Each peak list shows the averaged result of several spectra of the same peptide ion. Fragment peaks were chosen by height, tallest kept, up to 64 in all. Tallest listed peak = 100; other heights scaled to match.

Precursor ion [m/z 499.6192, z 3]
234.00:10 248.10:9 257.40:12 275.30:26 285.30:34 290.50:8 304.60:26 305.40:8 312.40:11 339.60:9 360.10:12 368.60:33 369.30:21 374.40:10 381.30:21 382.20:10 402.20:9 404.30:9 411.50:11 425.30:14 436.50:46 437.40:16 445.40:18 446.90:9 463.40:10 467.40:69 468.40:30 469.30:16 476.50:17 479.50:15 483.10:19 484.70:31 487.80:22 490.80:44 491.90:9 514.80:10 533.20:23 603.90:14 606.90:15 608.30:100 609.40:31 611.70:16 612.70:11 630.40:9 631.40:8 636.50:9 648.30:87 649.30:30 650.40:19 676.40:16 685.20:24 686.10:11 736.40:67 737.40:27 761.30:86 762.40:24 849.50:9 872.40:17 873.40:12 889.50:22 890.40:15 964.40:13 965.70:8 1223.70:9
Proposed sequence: RQPLLQIDEEKK, 99%
Chemical formula: C65H113N19O21
Calculated monoisotopic mass: 1495.8358 Da
Bond coverage: 8 of 11
From protein: Bis(5'-nucleosyl)-tetraphosphatase [symmetrical] (apaH, P05637)
Residues: 104-115
Organism: Escherichia coli
Order not fixed by the main ion series: R1-Q2, P3-L4
Peaks accounted for: 608.30 b5, 648.30 y5, 761.30 y6, 736.40 b6, 285.30 b2, 368.60 b6 2+, 609.40 b5 M+1, 649.30 y5 M+1, 737.40 b6 M+1, 275.30 y2, 304.60 b5 2+, 762.40 y6 M+1, 533.20 y4, 889.50 y7, 381.30 y6 2+, 483.10 b8 2+, 445.40 y7 2+, 611.70 b10 2+, 606.90 y10 2+, 890.40 y7 M+1, 425.30 b7 2+, 964.40 b8, 849.50 b7, 404.30 y3, 248.10 b4 2+

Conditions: Sample: Escherichia coli. Peptides were fragmented with CID. Expect fragment mass errors of up to 0.5 m/z.